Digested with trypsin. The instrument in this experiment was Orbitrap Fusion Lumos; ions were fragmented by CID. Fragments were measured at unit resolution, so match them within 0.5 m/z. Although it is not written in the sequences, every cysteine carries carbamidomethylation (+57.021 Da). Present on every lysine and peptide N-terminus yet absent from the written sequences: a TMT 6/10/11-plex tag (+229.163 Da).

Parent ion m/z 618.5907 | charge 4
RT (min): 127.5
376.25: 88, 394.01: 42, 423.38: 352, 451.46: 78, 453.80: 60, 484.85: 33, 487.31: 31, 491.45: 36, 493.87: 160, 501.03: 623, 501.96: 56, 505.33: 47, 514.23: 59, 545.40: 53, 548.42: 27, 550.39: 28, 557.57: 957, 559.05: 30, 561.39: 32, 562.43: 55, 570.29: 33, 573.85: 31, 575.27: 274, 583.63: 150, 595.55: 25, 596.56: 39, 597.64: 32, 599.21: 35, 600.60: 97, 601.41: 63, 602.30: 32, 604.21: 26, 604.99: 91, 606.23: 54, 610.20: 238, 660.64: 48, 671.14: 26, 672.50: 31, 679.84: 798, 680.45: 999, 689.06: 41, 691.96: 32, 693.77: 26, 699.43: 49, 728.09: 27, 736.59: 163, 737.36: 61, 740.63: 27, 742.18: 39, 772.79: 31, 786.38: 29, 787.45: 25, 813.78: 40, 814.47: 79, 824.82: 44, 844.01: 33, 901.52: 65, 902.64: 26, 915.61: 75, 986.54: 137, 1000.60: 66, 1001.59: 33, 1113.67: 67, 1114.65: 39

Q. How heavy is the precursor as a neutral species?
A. 2470.334 Da, calculated as (m/z − 1.00728) × 4.

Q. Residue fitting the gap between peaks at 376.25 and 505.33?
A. Gap of 129.08 observed, consistent with residue mass 129.04 for glutamate (E).

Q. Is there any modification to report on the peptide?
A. No, there is none to report.

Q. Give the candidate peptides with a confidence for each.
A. TVLTAADVLPDGPFPQDEK (prob. 99%)

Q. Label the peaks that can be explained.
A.
  376.25 y1
  423.38 y5++
  487.31 y2-H2O
  501.03 b8++
  505.33 y2
  557.57 b9++
  679.84 y10++
  736.59 y11++
  901.52 b7
  902.64 b7 isotope
  1000.60 b8
  1001.59 b8 isotope
  1113.67 b9
  1114.65 b9 isotope

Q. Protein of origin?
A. Coiled-coil domain-containing protein 134 (CCDC134, Q9H6E4), residues 82 to 100.